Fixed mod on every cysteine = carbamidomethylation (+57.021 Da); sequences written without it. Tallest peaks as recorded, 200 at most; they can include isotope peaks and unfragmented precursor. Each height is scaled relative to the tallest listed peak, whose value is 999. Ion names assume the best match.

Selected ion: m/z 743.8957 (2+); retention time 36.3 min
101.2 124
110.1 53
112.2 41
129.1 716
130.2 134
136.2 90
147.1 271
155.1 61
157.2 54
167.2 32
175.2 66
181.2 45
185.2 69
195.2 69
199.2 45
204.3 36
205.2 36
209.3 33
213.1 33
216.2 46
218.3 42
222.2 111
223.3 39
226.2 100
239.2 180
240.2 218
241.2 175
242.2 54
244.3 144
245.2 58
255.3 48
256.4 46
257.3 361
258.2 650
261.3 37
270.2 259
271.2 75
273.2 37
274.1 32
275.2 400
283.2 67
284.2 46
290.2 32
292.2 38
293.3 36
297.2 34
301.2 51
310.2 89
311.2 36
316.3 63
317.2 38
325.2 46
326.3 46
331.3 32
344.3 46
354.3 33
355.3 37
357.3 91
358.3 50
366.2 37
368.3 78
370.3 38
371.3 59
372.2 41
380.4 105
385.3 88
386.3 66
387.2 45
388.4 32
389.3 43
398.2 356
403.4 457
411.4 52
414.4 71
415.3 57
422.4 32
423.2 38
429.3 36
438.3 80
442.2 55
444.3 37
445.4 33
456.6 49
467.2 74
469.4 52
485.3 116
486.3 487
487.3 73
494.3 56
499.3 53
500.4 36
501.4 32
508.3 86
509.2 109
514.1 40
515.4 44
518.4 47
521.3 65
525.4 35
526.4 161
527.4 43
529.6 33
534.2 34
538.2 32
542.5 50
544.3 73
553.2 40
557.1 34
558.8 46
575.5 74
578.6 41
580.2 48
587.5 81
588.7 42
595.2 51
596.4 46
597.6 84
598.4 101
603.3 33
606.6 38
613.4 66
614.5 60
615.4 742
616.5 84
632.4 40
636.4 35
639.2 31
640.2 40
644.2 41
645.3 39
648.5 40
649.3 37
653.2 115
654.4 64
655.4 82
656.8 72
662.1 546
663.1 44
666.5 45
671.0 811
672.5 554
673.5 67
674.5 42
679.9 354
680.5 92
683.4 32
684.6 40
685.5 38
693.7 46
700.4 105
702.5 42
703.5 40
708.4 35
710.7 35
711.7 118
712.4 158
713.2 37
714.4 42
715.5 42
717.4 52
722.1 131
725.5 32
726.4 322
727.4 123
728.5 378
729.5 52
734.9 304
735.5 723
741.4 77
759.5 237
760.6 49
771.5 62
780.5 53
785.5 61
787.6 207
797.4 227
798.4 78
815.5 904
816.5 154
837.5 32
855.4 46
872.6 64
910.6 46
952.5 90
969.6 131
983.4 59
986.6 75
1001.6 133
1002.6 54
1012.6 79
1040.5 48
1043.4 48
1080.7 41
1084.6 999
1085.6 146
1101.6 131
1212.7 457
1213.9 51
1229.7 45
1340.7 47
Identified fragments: 147.1 is y1, 275.2 is y2, 403.4 is y3, 518.4 is y4, 672.5 is y6, 759.5 is y7, 380.4 is y7 2+, 872.6 is y8, 1001.6 is y9, 1229.7 is y11, 258.2 is b2, 371.3 is b3, 486.3 is b4, 615.4 is b5, 728.5 is b6, 815.5 is b7, 969.6 is b9, 485.3 is b9 2+, 1084.6 is b10, 1212.7 is b11, 1340.7 is b12, 671.0 is b12 2+, 257.3 is y2-H2O, 385.3 is y3-H2O, 655.4 is y6-NH3, 741.4 is y7-H2O, 240.2 is b2-H2O, 354.3 is b3-NH3, 598.4 is b5-NH3, 797.4 is b7-H2O, 952.5 is b9-NH3, 587.5 is a5, 700.4 is a6, 734.9 is parent-H2O 2+, 487.3 is b4 isotope, 616.5 is b5 isotope, 673.5 is y6 isotope, 729.5 is b6 isotope, 760.6 is y7 isotope, 816.5 is b7 isotope, 1002.6 is y9 isotope, 1085.6 is b10 isotope, 1213.9 is b11 isotope
Peptide call: TRLDEISPGDKQK
Confidence: near certain, 99%
Other candidates: none in contention
Mods: none
Observed mass: 1485.777 Da

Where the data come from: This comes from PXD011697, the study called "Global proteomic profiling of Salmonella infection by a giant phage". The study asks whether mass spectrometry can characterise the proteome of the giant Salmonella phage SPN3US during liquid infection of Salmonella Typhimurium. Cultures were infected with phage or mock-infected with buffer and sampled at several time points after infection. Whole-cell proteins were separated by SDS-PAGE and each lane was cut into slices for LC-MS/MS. Recorded for this sample: organism: Salmonella enterica serovar Typhimurium; material: cells; medium: M9CA medium with glucose. Cleaved with trypsin. The peptides were measured on Orbitrap Fusion Lumos. Fragment tolerance: 0.5 m/z.